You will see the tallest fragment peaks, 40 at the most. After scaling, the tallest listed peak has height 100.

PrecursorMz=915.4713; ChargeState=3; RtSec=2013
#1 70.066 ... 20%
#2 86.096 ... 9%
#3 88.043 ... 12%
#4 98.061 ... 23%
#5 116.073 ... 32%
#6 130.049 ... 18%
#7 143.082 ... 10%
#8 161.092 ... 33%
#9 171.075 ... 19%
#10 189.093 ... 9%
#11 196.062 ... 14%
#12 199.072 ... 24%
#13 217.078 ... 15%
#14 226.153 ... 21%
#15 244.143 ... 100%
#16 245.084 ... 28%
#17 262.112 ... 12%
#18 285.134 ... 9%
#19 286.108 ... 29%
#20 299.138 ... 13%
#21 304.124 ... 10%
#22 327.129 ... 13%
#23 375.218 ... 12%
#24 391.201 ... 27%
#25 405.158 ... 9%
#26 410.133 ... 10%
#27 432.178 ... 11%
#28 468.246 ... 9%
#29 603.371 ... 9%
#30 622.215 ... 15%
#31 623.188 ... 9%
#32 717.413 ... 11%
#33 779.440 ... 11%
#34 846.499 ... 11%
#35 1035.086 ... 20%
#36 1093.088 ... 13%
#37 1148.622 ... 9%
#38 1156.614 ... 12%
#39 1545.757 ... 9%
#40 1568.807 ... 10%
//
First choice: STN[Deamidated]EQDPSTLLEQNLNIFKDVIPK (tentative, 45%) or STNEQDPSTLLEQNLNIFKDVIPK picked at isotope +1 (speculative, 25%) or STNEQ[Deamidated]DPSTLLEQNLNIFKDVIPK (speculative, 5%)
Neutral mass: 2743.392 Da
Assigned peaks (top candidate):
- a2, 161.092
- b3-18, 286.108
- internal FKD, 391.201
- y2-18, 226.153
- y18^2+, 1035.086
- Imm-P, 70.066
- b2-18, 171.075
- y20^2+, 1156.614
- y7, 846.499
- y13^2+, 779.440
- b3, 304.124
- b2, 189.093
- Imm-L/I, 86.096

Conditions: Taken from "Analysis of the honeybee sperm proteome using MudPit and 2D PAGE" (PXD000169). The sample is from Apis mellifera. The sample: material: sperm; time: adult male, 2-3 weeks after emergence; method: MudPIT, strong cation exchange then C18, Agilent QTOF. Enzyme: trypsin.